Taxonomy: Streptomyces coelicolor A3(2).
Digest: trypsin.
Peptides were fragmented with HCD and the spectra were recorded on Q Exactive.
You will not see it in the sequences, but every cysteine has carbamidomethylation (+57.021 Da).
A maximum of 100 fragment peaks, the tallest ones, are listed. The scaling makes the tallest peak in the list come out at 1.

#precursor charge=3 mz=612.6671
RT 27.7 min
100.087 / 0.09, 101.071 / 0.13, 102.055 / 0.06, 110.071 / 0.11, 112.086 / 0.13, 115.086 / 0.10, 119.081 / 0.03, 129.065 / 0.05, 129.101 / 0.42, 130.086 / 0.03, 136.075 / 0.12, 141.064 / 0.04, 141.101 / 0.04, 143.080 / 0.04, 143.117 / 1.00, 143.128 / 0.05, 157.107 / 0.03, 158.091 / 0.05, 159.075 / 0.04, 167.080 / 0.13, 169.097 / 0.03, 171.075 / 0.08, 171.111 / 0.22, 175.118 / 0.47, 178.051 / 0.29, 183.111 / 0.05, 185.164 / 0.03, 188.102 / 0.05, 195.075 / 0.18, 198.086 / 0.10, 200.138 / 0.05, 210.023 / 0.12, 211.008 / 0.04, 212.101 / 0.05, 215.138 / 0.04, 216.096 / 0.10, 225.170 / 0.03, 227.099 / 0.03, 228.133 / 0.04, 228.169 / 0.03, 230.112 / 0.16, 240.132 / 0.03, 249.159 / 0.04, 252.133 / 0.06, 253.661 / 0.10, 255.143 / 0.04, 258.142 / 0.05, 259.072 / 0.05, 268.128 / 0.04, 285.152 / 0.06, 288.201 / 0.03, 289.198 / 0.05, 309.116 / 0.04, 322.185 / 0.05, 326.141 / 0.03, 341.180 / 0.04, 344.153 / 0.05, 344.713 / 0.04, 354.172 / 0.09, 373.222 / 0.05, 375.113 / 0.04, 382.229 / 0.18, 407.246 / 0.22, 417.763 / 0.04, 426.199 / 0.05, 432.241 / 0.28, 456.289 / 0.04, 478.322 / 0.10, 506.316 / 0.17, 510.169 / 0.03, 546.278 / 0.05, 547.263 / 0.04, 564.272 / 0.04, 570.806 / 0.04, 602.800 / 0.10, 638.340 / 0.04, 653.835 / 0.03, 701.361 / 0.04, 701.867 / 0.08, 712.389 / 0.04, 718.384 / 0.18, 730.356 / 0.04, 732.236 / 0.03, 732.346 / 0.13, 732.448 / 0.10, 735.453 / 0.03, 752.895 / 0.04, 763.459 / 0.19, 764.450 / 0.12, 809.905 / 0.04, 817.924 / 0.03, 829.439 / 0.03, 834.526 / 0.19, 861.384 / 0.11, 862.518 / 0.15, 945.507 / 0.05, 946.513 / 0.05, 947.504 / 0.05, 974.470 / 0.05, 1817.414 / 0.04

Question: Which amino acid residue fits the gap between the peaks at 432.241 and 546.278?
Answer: Spacing 114.037 -> asparagine (N), residue mass 114.043.

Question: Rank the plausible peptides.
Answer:
#1 RIHVVTGVIEGENPSTK | 99%

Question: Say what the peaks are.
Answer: 102.06 [imm. E]; 110.07 [imm. H]; 112.09 [imm. R-NH3]; 129.10 [y1-H2O]; 130.09 [y1-NH3]; 240.13 [int(VTG-H2O)]; 253.66 [b4++]; 258.14 [int(VTG)]; 344.71 [b6-H2O++]; 373.22 [b7-H2O++]; 382.23 [b7++]; 407.25 [b3]; 432.24 [y4]; 478.32 [a4]; 506.32 [b4]; 546.28 [y5]; 732.35 [y7]; 834.53 [a8]; 861.38 [y8]; 862.52 [b8]; 974.47 [y9]

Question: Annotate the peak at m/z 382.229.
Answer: The identity of the m/z 382.229 peak is b7++: the first 7 residues (RIHVVTG), charge 2+.